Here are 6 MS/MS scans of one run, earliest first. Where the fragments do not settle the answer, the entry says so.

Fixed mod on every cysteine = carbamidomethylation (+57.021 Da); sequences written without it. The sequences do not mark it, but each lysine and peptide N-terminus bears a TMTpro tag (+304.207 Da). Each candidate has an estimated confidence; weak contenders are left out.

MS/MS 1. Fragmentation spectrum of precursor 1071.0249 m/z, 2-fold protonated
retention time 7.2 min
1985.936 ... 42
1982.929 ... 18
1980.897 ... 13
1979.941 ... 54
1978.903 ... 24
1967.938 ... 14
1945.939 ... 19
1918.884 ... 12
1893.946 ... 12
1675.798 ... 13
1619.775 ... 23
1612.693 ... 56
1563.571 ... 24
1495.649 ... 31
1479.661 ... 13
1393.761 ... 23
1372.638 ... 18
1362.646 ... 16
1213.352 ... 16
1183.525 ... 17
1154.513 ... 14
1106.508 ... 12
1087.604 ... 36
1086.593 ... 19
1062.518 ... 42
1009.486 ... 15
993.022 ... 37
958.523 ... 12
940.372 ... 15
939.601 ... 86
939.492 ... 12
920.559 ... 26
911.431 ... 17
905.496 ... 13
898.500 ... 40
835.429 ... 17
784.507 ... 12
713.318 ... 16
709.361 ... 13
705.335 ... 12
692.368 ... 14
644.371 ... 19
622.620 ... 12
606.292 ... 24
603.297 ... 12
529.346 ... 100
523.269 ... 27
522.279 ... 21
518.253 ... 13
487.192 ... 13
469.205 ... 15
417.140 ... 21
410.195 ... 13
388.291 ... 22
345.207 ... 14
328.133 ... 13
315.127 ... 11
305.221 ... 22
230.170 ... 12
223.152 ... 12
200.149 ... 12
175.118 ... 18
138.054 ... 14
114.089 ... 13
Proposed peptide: CGGLSCN(+0.98)GAAATADLALGR as its M+1 isotope, tentative
Peak annotations: y1 +R (175.118); y5 (529.346); y6 +D (644.371); y10 (958.523); y12 +GA (1086.593); y18 (1675.798); b4 (692.368); b13-NH3 (1479.661); y12 iso1 (1087.604)

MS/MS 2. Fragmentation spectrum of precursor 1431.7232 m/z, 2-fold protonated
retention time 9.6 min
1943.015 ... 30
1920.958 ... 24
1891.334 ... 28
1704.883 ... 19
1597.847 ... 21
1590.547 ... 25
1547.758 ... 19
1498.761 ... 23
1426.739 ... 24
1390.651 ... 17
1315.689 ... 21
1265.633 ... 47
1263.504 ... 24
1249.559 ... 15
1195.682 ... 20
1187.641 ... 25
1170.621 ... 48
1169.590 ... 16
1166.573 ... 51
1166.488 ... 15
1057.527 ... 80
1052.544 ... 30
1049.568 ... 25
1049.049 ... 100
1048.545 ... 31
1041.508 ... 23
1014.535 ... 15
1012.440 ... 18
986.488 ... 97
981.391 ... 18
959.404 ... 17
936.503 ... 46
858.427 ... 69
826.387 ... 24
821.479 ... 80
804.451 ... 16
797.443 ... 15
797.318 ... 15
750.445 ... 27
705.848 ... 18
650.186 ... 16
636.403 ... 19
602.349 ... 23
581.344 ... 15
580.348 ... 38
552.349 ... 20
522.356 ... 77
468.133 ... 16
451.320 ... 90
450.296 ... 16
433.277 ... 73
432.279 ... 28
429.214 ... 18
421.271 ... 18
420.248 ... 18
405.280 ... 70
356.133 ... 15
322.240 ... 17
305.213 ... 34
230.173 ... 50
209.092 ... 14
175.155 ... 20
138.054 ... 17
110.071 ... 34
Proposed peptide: QFYDQALQQ(+0.98)AVVDDDANNAK, tentative or QFYDQALQ(+0.98)QAVVDDDANNAK, speculative or QFYDQALQQAVVDDDANNAK as its M+1 isotope, speculative
Peak annotations (best match): y1 +K (451.320); y2 +A (522.356); y3 +N (636.403); y4 +N (750.445); y5 +A (821.479); y6 +D (936.503); y8 +DD (1166.573); y9 +V (1265.633); b1 +Q (433.277); b2 +F (580.348); b4 +YD (858.427); b5 +Q (986.488); b6 +A (1057.527); b7 +L (1170.621); b10 +QQ(+0.98)A (1498.761); b11 +V (1597.847); y5-NH3 (804.451); y12-NH3 (1547.758); a1 (405.280); a2 (552.349); cleaved tag (305.213)

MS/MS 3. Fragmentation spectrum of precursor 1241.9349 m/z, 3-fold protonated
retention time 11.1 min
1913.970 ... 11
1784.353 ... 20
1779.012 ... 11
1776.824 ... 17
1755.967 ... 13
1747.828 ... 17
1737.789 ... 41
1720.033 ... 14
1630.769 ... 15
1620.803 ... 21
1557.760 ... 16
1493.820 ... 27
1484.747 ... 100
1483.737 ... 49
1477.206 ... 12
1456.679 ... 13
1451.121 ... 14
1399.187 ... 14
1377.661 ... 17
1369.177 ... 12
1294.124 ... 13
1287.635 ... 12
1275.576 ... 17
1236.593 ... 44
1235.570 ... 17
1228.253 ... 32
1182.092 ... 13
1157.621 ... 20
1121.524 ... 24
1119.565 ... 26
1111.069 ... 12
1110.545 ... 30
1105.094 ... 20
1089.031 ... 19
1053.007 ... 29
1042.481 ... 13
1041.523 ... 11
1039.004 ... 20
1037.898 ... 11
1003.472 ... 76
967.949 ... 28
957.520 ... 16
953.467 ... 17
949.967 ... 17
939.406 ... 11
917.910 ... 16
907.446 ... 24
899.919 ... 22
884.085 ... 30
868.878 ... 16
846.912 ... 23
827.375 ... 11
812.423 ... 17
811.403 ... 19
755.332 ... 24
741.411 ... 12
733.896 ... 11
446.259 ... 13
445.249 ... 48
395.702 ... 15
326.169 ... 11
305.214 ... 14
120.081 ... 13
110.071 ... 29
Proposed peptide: CFSIDNPGYEPEVVAVHPGGDTVAIGGVDGNVR with a sodium ion in place of a proton (+21.982 Da) (unlocalised), tentative
Peak annotations: y4 (445.249); y10 (957.520); y12 +TV (1157.621); y16 (1483.737); y17 +H (1620.803); y28++ (1399.187); y29++ +D (1456.679); b4 (812.423); b7-NH3 (1121.524); b21-NH3++ (1275.576); int PEV (326.169); H immonium (110.071); F immonium (120.081); cleaved tag (305.214)

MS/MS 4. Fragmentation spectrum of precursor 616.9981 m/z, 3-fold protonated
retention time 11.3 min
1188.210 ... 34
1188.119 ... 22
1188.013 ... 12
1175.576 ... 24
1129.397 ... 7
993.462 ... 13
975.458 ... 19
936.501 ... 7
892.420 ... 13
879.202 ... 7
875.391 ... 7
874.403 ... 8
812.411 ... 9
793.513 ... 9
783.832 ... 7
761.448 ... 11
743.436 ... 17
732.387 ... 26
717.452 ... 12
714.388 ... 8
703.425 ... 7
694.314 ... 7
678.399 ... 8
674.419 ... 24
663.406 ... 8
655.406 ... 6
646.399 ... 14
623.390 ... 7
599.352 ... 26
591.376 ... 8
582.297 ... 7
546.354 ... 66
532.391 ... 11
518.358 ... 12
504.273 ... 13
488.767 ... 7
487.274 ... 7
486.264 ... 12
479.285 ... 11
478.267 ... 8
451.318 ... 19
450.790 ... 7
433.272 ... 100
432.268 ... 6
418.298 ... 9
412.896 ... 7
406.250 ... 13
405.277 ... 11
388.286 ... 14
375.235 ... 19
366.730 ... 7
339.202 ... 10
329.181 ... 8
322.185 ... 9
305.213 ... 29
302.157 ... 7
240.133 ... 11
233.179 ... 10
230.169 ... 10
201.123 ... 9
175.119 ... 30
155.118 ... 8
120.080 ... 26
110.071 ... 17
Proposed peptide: QLQSLT(-18.01)CDLESLR, fair or QLQS(-18.01)LTCDLESLR, speculative
The doubt is over which residue is modified.
Peak annotations (best match): y1 +R (175.119); y3 +SL (375.235); y4 +E (504.273); y6 +DL (732.387); y7 +C (892.420); y8 +T(-18.01) (975.458); y10 +SL (1175.576); b1 +Q (433.272); b2 +L (546.354); b3 +Q (674.419); b4 +S (761.448); y4-H2O (486.264); y5-H2O (599.352); y7-H2O (874.403); y7-NH3 (875.391); b4-H2O (743.436); a1 (405.277); a2 (518.358); int SL (201.123); int LQS (329.181); cleaved tag (305.213)

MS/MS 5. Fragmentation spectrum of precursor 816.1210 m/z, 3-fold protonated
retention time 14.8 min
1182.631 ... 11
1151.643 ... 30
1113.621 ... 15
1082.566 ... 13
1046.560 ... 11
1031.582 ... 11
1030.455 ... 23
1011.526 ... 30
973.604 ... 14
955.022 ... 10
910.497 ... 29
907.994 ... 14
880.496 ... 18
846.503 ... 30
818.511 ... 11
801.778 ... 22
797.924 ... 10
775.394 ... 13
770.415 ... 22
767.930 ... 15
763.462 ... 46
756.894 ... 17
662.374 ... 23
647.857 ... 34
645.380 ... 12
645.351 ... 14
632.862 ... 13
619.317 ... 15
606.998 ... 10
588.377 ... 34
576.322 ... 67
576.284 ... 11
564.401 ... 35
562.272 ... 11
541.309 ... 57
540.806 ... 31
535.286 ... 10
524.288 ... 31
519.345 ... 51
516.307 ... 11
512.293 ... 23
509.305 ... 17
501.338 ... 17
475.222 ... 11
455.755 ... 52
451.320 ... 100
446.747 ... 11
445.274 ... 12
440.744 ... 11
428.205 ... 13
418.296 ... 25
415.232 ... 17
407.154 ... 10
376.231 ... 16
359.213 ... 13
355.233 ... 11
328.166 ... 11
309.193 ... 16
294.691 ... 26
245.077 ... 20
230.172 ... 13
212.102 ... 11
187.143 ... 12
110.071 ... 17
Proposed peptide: LTPFM(+15.99)LGALVAMYEHK as its M+1 isotope, firm
Peak annotations: y1 +K (451.320); y2 +H (588.377); y2++ (294.691); y3++ +E (359.213); y4++ +Y (440.744); y5 +M (1011.526); y6 +A (1082.566); y8++ +LV (647.857); b1 +L (418.296); b2 +T (519.345); b4 +PF (763.462); b5 +M(+15.99) (910.497); b8 +LGA (1151.643); b2-H2O (501.338); b5-CH4SO (846.503); int LGAL (355.233); int LVAM (415.232); H immonium (110.071)

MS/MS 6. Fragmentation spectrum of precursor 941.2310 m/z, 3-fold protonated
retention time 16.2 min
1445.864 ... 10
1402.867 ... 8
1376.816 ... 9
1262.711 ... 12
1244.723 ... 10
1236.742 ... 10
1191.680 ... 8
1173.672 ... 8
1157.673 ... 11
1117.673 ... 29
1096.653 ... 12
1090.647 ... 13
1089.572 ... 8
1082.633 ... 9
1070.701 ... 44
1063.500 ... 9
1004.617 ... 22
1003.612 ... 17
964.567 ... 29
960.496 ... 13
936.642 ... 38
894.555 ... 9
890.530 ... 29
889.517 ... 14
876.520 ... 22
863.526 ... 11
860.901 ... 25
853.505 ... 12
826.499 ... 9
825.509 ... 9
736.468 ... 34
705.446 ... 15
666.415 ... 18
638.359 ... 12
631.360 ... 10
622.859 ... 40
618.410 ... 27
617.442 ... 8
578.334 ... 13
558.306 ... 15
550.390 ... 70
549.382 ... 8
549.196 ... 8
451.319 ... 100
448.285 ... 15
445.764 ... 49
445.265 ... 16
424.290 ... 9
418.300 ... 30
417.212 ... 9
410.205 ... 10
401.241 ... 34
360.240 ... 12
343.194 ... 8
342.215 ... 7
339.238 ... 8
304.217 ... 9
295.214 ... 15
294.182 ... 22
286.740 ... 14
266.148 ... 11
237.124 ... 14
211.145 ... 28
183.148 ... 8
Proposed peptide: LSLSNAISTALPLTQ(+0.98)LRWVK as its M+1 isotope, good
Peak annotations: y1 +K (451.319); y2 +V (550.390); y3 +W (736.468); y9 (1445.864); b1 +L (418.300); b3 +SL (618.410); b4 +S (705.446); b6 +NA (890.530); b7 +I (1003.612); b8 +S (1090.647); b9 +T (1191.680); b10 +A (1262.711); y6-NH3 (1117.673); y8-NH3++ (666.415); b9-H2O (1173.672); b10-H2O (1244.723); b7 iso1 (1004.617)

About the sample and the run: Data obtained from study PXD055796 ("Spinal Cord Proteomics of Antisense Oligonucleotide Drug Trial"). The sample under study is from Homo sapiens. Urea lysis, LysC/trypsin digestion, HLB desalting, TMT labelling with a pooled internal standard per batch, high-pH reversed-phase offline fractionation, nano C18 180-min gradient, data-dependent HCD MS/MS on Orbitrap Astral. Sample details: run type: fraction series; material: spinal cord tissue; extract: high-pH reversed-phase peptide fraction; fraction: 62. Cleavage enzyme: trypsin. Setup: Orbitrap Astral, HCD.